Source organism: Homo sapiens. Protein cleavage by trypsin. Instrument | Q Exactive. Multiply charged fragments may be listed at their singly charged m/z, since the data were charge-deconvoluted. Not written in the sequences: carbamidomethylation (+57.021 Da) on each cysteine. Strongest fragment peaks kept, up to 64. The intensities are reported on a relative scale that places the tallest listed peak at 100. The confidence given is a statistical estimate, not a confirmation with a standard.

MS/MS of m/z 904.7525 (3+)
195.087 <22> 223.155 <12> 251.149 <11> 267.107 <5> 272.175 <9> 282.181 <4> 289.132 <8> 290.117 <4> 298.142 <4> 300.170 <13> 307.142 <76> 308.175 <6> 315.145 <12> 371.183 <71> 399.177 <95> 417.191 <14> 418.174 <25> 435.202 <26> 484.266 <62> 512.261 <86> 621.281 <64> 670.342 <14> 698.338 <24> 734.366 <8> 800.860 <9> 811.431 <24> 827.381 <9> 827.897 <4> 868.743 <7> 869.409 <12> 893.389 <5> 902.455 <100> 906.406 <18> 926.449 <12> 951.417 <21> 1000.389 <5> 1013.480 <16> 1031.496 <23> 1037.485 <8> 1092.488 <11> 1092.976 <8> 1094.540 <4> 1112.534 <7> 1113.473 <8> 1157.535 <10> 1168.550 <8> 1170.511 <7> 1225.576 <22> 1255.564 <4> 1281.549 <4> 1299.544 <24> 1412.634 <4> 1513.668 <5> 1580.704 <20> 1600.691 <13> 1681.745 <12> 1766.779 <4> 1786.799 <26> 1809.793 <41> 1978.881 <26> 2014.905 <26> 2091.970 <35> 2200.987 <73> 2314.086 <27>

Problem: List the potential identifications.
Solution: GFGHIWLDSVSCQGHEPAIWQCK
Posterior probability: 99%
Runners-up: none in contention

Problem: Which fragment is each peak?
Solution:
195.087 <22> [internal-GH] 223.155 <12> [internal-HI-CO] 251.149 <11> [internal-HI] 267.107 <5> [internal-HE] 272.175 <9> [internal-IW-CO] 282.181 <4> [internal-PAI] 289.132 <8> [y2-H2O+] 290.117 <4> [y2-NH3+] 298.142 <4> [internal-EPA] 300.170 <13> [internal-IW] 307.142 <76> [y2+] 308.175 <6> [?] 315.145 <12> [internal-WQ] 371.183 <71> [a4+] 399.177 <95> [b4+] 417.191 <14> [y3-H2O+] 418.174 <25> [y3-NH3+] 435.202 <26> [y3+] 484.266 <62> [a5+] 512.261 <86> [b5+] 621.281 <64> [y4+] 670.342 <14> [a6+] 698.338 <24> [b6+] 734.366 <8> [y5+] 800.860 <9> [y13++] 811.431 <24> [b7+] 827.381 <9> [?] 827.897 <4> [?] 868.743 <7> [?] 869.409 <12> [?] 893.389 <5> [?] 902.455 <100> [y7+] 906.406 <18> [?] 926.449 <12> [b8+] 951.417 <21> [y16++] 1000.389 <5> [?] 1013.480 <16> [b9+] 1031.496 <23> [y8+] 1037.485 <8> [b19-H2O++] 1092.488 <11> [y18-NH3++] 1092.976 <8> [?] 1094.540 <4> [b10-H2O+] 1112.534 <7> [?] 1113.473 <8> [?] 1157.535 <10> [y19++] 1168.550 <8> [y9+] 1170.511 <7> [?] 1225.576 <22> [y10+] 1255.564 <4> [?] 1281.549 <4> [?] 1299.544 <24> [?] 1412.634 <4> [?] 1513.668 <5> [y12+] 1580.704 <20> [?] 1600.691 <13> [y13+] 1681.745 <12> [b15+] 1766.779 <4> [?] 1786.799 <26> [y15+] 1809.793 <41> [?] 1978.881 <26> [b18+] 2014.905 <26> [y17+] 2091.970 <35> [b19+] 2200.987 <73> [y18+] 2314.086 <27> [y19+]

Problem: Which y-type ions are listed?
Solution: y2, y3, y4, y5, y7, y8, y9, y10, y12, y13, y15, y16, y17, y18 and y19.

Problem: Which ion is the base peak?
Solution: m/z 902.455 is due to y7+, that is, the last 7 residues (PAIWQCK), charge 1+.